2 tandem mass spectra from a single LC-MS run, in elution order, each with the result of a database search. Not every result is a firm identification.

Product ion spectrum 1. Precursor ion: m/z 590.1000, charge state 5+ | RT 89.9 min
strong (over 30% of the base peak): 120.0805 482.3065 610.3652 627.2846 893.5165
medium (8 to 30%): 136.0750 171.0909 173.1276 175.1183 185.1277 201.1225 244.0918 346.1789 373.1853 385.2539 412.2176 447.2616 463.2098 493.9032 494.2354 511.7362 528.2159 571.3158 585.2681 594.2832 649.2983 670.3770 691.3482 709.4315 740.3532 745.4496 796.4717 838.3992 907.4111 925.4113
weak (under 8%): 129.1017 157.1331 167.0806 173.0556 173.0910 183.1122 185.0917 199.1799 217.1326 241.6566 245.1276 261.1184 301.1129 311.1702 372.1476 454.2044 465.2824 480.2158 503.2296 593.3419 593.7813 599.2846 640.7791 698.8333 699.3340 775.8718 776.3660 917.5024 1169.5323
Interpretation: FGGEHVPNSPFQVTALAGDQPSVQPPLR at M+1
Match confidence: likely, 80%
Lower-ranked matches: FGGEHVPNSPFQVTALAGDQ[Deamidated]PSVQPPLR (long shot, 5%)
Identified fragments, assuming the first: 482.31 is y4 | 893.52 is y8 | 120.08 is F immonium | 610.37 is y5 | 627.28 is b6 | 925.41 is b9 | 709.43 is y6 | 649.30 is b12^2+ | 244.09 is internal DQ | 175.12 is y1 | 373.19 is internal PFQ | 796.47 is y7 | 447.26 is y8^2+ | 511.74 is b10^2+ | 385.25 is y3 | 585.27 is b11^2+ | 740.35 is b14-H2O^2+ | 463.21 is b9^2+ | 185.13 is internal AL | 173.13 is internal VT-CO | 201.12 is internal VT | 528.22 is b5 | 412.22 is internal QPSV | 217.13 is internal PF-CO | 640.78 is b12-NH3^2+ | 465.28 is y4-NH3 | 183.11 is internal VT-H2O | 157.13 is internal AL-CO | 185.09 is internal SP | 776.37 is b15-NH3^2+ | 301.11 is internal GDQ | 372.15 is internal AGDQ | 1169.53 is b11 | 593.34 is y5-NH3 | 173.09 is internal TA | 699.33 is b13^2+ isotope | 241.66 is y4^2+ | 775.87 is b15-H2O^2+ | 454.20 is b9-H2O^2+ | 245.13 is internal PF | 167.08 is internal SP-H2O | 698.83 is b13^2+ | 173.06 is internal GD | 311.17 is internal VPN

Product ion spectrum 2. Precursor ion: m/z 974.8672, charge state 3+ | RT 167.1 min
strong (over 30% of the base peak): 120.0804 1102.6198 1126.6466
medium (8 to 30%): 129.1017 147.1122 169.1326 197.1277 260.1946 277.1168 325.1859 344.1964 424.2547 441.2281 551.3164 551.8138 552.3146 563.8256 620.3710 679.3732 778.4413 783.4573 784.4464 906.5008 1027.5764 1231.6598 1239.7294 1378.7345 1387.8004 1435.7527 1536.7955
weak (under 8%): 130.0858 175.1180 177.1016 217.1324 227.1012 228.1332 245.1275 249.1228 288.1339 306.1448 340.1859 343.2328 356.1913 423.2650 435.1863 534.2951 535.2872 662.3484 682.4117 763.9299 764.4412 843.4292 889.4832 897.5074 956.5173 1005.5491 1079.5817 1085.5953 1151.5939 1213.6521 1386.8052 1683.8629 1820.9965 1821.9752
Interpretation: KLTPELTPFVLFTGFEPVQVQQYIK
Match confidence: near certain, 99%
Identified fragments: 1102.62 is y9 | 120.08 is F immonium | 1126.65 is b10 | 1239.73 is b11 | 552.31 is internal PVQVQ | 551.81 is y9^2+ | 1027.58 is b9 | 679.37 is y5 | 783.46 is b7 | 906.50 is y7 | 1435.75 is y12 | 778.44 is y6 | 1231.66 is y10 | 344.20 is internal PFV | 325.19 is internal PVQ | 169.13 is internal PV-CO | 563.83 is b10^2+ | 1536.80 is y13 | 147.11 is y1 | 129.10 is y1-H2O | 551.32 is y4 | 1378.73 is y11 | 620.37 is b11^2+ | 424.25 is internal PVQV | 260.19 is y2 | 1387.80 is b12 isotope | 277.12 is internal FE | 197.13 is internal PV | 245.13 is internal PF | 682.41 is b6 | 227.10 is internal PE | 340.19 is internal PEL | 889.48 is y7-NH3 | 130.09 is y1-NH3 | 343.23 is b3 | 662.35 is y5-NH3 | 1386.81 is b12 | 249.12 is internal FT | 1085.60 is y9-NH3 | 288.13 is internal FTG-H2O | 217.13 is internal PF-CO | 763.93 is b14-H2O^2+ | 228.13 is internal VQ | 534.30 is y4-NH3 | 306.14 is internal FTG | 435.19 is internal TGFE | 356.19 is internal QVQ | 1213.65 is y10-H2O | 1683.86 is y14

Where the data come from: Organism of origin: Homo sapiens. Digestion protease: trypsin. Fragmentation method: HCD.